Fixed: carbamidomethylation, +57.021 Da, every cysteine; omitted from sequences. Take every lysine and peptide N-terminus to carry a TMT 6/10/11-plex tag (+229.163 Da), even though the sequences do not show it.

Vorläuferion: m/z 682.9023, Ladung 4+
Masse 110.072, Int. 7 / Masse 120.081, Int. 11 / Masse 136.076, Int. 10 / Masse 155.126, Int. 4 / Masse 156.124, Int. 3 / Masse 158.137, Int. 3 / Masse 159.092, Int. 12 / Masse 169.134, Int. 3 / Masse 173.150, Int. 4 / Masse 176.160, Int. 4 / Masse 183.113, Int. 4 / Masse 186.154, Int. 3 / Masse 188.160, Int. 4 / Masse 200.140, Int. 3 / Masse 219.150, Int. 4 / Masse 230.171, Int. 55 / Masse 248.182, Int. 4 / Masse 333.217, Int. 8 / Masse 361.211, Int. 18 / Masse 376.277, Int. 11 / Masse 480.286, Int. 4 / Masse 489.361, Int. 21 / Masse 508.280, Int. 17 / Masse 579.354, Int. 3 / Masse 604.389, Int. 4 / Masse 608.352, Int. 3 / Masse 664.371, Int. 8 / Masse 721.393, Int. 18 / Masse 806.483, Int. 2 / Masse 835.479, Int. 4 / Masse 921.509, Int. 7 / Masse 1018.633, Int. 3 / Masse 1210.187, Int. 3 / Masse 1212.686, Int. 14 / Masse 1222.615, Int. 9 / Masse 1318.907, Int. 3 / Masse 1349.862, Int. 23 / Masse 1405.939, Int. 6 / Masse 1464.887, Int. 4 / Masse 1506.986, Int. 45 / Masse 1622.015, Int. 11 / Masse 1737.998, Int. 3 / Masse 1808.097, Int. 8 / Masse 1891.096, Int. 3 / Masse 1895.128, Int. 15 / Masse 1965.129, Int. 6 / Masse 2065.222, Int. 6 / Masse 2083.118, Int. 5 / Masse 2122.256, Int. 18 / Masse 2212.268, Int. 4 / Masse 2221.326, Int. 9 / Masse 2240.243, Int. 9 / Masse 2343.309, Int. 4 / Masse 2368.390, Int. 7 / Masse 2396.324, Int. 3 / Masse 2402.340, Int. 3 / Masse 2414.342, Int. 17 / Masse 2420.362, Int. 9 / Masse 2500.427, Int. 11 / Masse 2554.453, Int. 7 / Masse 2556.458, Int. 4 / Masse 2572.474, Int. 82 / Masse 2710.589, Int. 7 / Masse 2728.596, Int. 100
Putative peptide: MFVGGLSWDTSKKDLK (99%)
Elemental formula: C114[13C]16H210N24[15N]4O32S
Calculated mass: 2727.5805 Da
Error: -0.1 ppm
Intensity explained: 61%
Cleavages seen: 14 of 15
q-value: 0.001
Observed mass: 2727.580 Da
Residues whose order the peaks leave open: none
Assigned peaks: 120.081 immonium F, 159.092 immonium W, 230.171 whole tag, 333.217 a1+, 361.211 b1+, 376.277 y1+, 480.286 a2+, 489.361 y2+, 508.280 b2+, 579.354 a3+, 604.389 y3+, 664.371 b4+, 721.393 b5+, 921.509 b7+, 1222.615 b9+, 1318.907 y5+, 1405.939 y6+, 1506.986 y7+, 1622.015 y8+, 1808.097 y9+, 1895.128 y10+, 2065.222 y12+, 2122.256 y13+, 2221.326 y14+, 2240.243 b14+, 2368.390 y15+, 2728.596 precursor+

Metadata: The biological material was derived from Homo sapiens. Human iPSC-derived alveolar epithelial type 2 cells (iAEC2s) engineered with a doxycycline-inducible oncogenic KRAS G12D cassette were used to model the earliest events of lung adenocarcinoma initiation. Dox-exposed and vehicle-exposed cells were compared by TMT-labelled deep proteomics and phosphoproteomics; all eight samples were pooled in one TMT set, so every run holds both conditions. Experimental condition: strain: iPSC line with NKX2-1 GFP and SFTPC tdTomato reporters; material: iPSC-derived alveolar epithelial type 2 cells; genotype: doxycycline-inducible KRAS G12D in AAVS1; extract: whole proteome; tmt mix: doxycycline vs vehicle. Protein digestion was performed with trypsin. Instrument: Q Exactive HF-X. Multiply charged fragments may be listed at their singly charged m/z, since the data were charge-deconvoluted.